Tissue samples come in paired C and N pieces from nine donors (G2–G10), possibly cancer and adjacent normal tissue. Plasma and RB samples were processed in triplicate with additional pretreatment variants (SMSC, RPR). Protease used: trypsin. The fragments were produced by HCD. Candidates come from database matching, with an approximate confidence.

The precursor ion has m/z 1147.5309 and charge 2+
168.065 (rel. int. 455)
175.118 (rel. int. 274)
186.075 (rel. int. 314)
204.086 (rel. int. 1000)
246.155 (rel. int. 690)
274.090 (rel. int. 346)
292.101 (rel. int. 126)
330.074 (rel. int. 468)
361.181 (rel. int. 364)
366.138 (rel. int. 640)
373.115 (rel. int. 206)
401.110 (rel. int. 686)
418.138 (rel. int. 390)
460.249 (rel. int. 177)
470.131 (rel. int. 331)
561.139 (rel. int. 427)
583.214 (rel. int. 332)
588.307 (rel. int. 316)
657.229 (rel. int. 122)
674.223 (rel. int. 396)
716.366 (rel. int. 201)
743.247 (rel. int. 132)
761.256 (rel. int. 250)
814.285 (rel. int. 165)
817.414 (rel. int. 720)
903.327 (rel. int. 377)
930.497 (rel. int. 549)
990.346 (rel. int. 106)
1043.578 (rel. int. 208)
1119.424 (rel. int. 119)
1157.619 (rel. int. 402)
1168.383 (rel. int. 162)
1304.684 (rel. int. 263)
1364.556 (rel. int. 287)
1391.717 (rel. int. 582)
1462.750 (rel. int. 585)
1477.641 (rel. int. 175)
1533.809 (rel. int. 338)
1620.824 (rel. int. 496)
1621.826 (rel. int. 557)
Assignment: C[Pyro-carbamidomethyl]EGAC[Carbamidomethyl]ISAASFNIITQQVDAR [likely]
Measured neutral mass: 2293.047 Da
What each peak is: 175.118 y_1; 246.155 y_2; 330.074 b_3; 361.181 y_3; 373.115 a_4; 401.110 b_4; 418.138 int EGAC[Carbamidomethyl]; 460.249 y_4; 561.139 b_5; 588.307 y_5; 674.223 b_6; 716.366 y_6; 743.247 b_7-H2O; 761.256 b_7; 814.285 b_8-H2O; 817.414 y_7; 903.327 b_9; 930.497 y_8; 1043.578 y_9; 1119.424 b_11-H2O; 1157.619 y_10; 1304.684 y_11; 1364.556 b_13; 1391.717 y_12; 1462.750 y_13; 1477.641 b_14; 1533.809 y_14; 1620.824 y_15; 1621.826 y_15 M+1